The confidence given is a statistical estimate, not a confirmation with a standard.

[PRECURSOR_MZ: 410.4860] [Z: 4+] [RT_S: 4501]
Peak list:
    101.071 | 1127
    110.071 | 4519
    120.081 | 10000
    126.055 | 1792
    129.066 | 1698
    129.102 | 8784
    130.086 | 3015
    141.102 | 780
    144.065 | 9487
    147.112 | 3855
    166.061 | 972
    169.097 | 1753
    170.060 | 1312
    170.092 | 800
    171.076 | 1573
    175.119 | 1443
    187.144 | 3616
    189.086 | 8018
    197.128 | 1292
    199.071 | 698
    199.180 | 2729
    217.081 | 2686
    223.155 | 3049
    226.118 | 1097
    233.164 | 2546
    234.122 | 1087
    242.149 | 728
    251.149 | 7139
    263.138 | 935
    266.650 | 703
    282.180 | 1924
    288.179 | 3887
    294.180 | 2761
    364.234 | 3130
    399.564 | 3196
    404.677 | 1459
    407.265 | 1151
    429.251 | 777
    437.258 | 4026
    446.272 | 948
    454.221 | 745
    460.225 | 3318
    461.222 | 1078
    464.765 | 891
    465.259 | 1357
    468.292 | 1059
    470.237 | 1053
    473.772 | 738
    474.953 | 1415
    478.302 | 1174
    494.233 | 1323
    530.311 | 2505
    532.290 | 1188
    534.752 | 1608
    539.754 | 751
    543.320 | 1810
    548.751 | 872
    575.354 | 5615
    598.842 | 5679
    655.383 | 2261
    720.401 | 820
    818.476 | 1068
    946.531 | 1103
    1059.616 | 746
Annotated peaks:
147.112  y1 +K
294.180  y2 +F
407.265  y3 +L
478.302  y4 +A
575.354  y5 +P
288.179  y5 2+
818.476  y7 +DK
946.531  y8 +Q
473.772  y8 2+
1059.616  y9 +I
530.311  y9 2+
598.842  y10 2+ +H
399.564  y10 3+
655.383  y11 2+ +L
437.258  y11 3+
474.953  y12 3+ +I
217.081  b2 +DT
129.102  y1-H2O
130.086  y1-NH3
464.765  y8-H2O 2+
465.259  y8-NH3 2+
199.071  b2-H2O
460.225  b8-NH3 2+
189.086  a2
141.102  PA-CO internal
169.097  PA internal
223.155  LH-CO internal
242.149  IQ internal
251.149  LH internal
282.180  PAL internal
364.234  ILH internal
429.251  PALF internal
494.233  HIQD internal
101.071  immonium Q
110.071  immonium H
120.081  immonium F
Plausible peptides:
#1 DTILHIQDKPALFK [99%]
PTMs: none
Elemental formula: C76H123N19O21
Calculated monoisotopic mass: 1637.9141 Da
Observed mass: 1637.915 Da
Order not shown by the fragments: D1-T2, D8-K9

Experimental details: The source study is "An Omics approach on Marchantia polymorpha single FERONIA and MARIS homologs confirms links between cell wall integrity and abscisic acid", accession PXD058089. Taxonomy: Marchantia polymorpha. Proteins were proteolysed with trypsin. Mass spectrometer: Q Exactive Plus. Fragmentation method: HCD.